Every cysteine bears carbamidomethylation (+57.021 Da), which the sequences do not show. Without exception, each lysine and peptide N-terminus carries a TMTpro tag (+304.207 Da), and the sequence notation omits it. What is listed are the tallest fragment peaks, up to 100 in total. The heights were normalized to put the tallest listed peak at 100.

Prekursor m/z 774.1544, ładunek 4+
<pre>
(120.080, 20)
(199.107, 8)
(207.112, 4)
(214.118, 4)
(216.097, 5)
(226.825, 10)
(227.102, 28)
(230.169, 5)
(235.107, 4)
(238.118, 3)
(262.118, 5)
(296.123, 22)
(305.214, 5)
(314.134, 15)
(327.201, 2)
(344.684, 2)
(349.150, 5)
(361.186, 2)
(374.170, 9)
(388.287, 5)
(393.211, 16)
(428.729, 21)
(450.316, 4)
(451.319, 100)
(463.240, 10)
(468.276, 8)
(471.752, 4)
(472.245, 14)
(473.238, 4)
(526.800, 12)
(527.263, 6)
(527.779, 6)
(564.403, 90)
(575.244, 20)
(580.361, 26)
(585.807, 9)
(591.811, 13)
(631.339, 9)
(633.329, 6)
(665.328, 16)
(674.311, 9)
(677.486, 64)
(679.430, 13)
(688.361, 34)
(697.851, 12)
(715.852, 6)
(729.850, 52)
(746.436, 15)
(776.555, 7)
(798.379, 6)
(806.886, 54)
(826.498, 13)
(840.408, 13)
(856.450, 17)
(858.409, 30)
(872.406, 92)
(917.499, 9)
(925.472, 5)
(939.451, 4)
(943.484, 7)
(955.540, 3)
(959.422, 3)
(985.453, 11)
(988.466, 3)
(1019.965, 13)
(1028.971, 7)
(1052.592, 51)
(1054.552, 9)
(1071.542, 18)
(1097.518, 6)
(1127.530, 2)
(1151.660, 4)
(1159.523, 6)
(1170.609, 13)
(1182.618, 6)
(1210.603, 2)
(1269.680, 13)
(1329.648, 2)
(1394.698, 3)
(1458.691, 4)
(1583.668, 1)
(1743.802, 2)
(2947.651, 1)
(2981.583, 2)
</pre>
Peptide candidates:
1. NIVDGNHQM(ox)EPGMPESFNVLLK	confident
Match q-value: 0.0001
Peak assignments:
mz,ion
451.32,y(1)
872.41,b(13)^2+
564.40,y(2)
677.49,y(3)
806.89,b(12)^2+
729.85,b(10)^2+
227.10,internal-EP
296.12,internal-PES-H2O
575.24,internal-PESFN
120.08,imm(F)
665.33,b(9)^2+
746.44,b(4)
314.13,internal-PES
591.81,b(8)^2+
1019.97,b(16)-H2O^2+
985.45,b(15)^2+
917.50,b(6)
1054.55,b(7)
674.31,internal-PESFNV
199.11,internal-EP-CO
776.56,y(4)
1028.97,b(16)^2+
1159.52,b(18)^2+
527.78,b(7)^2+
798.38,b(12)-NH3^2+
1182.62,b(8)
305.21,intact tag
262.12,internal-FN
349.15,internal-SFN
207.11,internal-SF-CO
235.11,internal-SF
214.12,internal-NV
1458.69,b(10)
1394.70,b(10)-CH4SO
327.20,internal-NVL
1743.80,b(13)
1329.65,b(9)
361.19,internal-FNV
Likely co-fragmented peptide: YYGPASQVVPEFVEK, 3+, precursor 774.43. Ions: y(2) 580.36, b(2) 631.34, y(3) 679.43, b(3) 688.36, y(4) 826.50, b(5) 856.45, b(6) 943.48, y(5) 955.54, y(6) 1052.59, b(7) 1071.54, y(7) 1151.66, b(8) 1170.61, b(9) 1269.68

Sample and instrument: The protease here was trypsin. Acquisition instrument: Orbitrap Fusion Lumos.